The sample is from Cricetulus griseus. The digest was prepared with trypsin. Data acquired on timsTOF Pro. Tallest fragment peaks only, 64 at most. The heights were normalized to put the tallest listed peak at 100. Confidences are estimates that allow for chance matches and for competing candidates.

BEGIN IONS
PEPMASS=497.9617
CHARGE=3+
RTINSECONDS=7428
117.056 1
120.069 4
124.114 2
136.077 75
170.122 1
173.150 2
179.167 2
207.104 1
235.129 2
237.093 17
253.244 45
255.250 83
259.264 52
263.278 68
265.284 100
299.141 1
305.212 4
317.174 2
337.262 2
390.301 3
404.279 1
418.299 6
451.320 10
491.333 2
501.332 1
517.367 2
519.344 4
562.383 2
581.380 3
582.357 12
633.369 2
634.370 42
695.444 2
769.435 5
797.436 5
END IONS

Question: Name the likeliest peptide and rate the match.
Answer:
1. [TMTpro]-LTDYLMK[TMTpro]	99%

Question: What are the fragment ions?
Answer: 136.077 (imm Y), 305.212 (tag ion), 390.301 (a1), 418.299 (b1), 451.320 (y1), 501.332 (b2-H2O), 519.344 (b2), 582.357 (y2), 634.370 (b3), 695.444 (y3), 797.436 (b4)

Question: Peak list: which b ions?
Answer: b1, b2, b3 and b4.

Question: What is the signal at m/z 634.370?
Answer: m/z 634.370, ion b3, the first 3 residues (LTD), charge 1+.

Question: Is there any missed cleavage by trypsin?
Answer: No site was missed.